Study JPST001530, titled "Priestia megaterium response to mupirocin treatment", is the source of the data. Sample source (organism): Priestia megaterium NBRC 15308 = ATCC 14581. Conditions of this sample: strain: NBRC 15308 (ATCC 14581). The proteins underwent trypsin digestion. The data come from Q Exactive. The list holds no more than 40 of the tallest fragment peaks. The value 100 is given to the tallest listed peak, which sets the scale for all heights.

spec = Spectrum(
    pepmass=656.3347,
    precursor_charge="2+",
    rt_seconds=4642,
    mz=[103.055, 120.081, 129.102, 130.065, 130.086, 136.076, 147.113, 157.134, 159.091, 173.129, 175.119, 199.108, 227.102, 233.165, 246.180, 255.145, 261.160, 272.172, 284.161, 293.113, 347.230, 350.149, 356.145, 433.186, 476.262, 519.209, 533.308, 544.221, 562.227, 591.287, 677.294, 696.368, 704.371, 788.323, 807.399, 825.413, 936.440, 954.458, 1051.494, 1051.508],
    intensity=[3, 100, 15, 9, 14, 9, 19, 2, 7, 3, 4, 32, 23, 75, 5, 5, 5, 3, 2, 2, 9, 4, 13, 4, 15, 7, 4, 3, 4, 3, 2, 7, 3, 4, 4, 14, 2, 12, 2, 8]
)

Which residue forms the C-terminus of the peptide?
It is lysine (K).

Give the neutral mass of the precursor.
A neutral mass of 1310.655 Da follows from (m/z − 1.00728) × 2.

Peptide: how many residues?
10 amino acid residues.

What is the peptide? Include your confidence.
1. FIPEEYWTVK	very strong

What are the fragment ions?
120.081: imm. F, 129.102: y1-H2O, 130.086: y1-NH3, 136.076: imm. Y, 147.113: y1, 159.091: imm. W, 199.108: internal PE-CO, 227.102: internal PE, 233.165: a2, 246.180: y2, 261.160: b2, 293.113: internal EY, 347.230: y3, 350.149: internal YW, 356.145: internal PEE, 519.209: internal PEEY, 533.308: y4, 696.368: y5, 807.399: y6-H2O, 825.413: y6, 936.440: y7-H2O, 954.458: y7, 1051.508: y8